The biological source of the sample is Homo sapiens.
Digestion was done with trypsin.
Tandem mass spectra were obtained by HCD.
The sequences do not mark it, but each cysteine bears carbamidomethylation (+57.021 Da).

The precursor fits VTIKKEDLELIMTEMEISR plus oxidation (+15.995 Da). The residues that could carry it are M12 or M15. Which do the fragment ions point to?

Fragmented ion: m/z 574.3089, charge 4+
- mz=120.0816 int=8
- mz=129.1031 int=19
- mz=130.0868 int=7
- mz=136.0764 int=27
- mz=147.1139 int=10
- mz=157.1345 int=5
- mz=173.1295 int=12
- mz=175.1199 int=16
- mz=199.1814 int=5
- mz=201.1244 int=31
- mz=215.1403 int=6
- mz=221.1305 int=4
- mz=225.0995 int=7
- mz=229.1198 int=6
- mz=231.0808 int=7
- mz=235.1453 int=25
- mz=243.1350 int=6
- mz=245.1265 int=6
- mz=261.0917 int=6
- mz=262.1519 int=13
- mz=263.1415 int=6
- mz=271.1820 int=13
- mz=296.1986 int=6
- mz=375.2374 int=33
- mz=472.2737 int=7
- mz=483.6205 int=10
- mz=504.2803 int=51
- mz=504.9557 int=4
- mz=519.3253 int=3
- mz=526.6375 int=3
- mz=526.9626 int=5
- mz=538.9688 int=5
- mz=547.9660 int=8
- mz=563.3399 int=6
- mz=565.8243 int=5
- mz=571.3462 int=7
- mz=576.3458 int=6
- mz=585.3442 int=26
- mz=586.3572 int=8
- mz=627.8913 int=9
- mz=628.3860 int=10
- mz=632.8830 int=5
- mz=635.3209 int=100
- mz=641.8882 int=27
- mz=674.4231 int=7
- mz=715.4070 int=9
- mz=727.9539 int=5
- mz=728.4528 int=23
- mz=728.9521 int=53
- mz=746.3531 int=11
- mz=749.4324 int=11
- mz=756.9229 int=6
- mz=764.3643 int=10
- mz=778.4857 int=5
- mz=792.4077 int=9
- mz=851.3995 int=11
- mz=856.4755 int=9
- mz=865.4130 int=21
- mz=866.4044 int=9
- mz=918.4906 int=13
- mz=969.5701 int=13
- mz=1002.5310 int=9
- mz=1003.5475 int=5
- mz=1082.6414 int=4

The peptide is VTIKKEDLELIM(ox)TEMEISR, with the modification on M12. On the basis of y5 at 635.3209, y6 at 764.3643 and y7 at 865.4130, the site that fits is M12, not M15.

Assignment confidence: 99%
Ion assignments: 175.12 [y1], 262.15 [y2], 375.24 [y3], 504.28 [y4], 635.32 [y5], 764.36 [y6], 865.41 [y7], 201.12 [b2], 585.34 [b10(2+)], 641.89 [b11(2+)], 715.41 [b12(2+)], 245.13 [y2-NH3], 746.35 [y6-H2O], 296.20 [b3-H2O], 576.35 [b10-H2O(2+)], 632.88 [b11-H2O(2+)], 756.92 [b13-H2O(2+)], 173.13 [a2], 215.14 [int. TI], 229.12 [int. DL], 243.14 [int. LE], 261.09 [int. EM]